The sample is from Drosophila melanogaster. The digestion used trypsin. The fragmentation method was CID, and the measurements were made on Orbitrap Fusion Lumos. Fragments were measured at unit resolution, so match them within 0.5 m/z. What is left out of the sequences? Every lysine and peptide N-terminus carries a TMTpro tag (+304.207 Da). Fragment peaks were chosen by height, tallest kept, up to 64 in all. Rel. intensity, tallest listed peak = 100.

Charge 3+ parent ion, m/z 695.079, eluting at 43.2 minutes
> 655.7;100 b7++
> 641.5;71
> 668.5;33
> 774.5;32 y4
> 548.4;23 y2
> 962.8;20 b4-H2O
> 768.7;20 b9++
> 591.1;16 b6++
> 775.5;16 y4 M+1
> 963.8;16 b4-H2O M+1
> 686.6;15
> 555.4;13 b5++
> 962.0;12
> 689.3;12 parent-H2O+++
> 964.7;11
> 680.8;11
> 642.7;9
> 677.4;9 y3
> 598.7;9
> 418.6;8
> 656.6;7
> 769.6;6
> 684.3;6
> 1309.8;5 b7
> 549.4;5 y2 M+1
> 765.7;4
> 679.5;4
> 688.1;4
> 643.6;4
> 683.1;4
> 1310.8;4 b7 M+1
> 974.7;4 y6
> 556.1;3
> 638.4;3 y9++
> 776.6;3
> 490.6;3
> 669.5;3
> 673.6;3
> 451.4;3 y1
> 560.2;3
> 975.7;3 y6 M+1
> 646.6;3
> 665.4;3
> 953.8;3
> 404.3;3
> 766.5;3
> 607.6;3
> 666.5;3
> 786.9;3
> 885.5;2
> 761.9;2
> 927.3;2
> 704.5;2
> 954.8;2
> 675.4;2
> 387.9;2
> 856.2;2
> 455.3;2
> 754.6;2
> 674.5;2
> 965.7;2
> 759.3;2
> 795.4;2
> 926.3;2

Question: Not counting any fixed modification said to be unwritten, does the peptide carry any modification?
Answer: No, none.

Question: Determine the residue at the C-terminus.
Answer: That is lysine (K).

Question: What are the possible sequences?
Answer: KATAEAEPEPK - 99%

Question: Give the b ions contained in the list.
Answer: b5, b6, b7 and b9.